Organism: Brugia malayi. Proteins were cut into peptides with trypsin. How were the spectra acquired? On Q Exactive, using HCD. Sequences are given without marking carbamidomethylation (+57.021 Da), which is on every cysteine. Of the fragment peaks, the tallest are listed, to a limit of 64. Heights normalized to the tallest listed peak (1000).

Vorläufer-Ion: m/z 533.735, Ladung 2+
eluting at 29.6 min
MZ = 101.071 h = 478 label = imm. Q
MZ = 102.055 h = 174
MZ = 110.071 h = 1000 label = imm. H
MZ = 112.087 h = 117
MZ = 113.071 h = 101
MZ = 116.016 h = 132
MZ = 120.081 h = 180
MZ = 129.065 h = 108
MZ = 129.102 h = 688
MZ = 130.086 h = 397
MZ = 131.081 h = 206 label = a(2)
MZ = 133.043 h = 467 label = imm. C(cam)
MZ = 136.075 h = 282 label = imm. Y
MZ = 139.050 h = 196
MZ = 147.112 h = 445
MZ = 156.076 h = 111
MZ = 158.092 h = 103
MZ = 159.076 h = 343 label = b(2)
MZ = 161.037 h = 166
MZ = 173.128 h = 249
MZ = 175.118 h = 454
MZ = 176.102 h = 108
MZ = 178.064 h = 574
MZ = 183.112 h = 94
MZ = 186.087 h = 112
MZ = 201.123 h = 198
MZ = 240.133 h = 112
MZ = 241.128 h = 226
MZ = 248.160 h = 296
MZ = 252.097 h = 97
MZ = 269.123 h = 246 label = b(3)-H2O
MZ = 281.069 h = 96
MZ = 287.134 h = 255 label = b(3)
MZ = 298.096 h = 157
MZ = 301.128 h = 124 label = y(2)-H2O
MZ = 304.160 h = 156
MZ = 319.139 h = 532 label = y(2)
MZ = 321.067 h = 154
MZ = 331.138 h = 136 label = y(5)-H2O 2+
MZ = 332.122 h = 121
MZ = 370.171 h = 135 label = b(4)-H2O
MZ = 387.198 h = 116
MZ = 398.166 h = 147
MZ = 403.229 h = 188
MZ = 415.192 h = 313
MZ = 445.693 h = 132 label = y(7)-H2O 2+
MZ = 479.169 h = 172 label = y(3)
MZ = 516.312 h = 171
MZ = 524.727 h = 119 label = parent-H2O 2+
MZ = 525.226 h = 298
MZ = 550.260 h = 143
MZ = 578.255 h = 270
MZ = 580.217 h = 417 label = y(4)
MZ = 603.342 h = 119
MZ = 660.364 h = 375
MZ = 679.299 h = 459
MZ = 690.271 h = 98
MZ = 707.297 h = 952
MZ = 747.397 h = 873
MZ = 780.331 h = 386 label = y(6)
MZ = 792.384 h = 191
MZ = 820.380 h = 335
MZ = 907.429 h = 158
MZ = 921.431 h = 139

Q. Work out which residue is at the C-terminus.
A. Y (tyrosine).

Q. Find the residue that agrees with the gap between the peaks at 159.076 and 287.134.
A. The difference is 128.058, which corresponds to glutamine (Q), residue mass 128.059.

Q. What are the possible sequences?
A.
  TGQTVTCHY	99%

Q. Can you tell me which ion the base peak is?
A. Ion: imm. H. m/z: 110.071. Corresponds to the immonium ion of histidine.

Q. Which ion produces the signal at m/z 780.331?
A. Ion y(6) is the peak at m/z 780.331: the last 6 residues (TVTCHY), charge 1+.

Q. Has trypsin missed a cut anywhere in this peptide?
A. No missed sites.

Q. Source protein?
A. peptidylprolyl isomerase (Bm13740, A0A4E9FIY6), residues 41 to 49 (not unique: other genes encoding it, 1).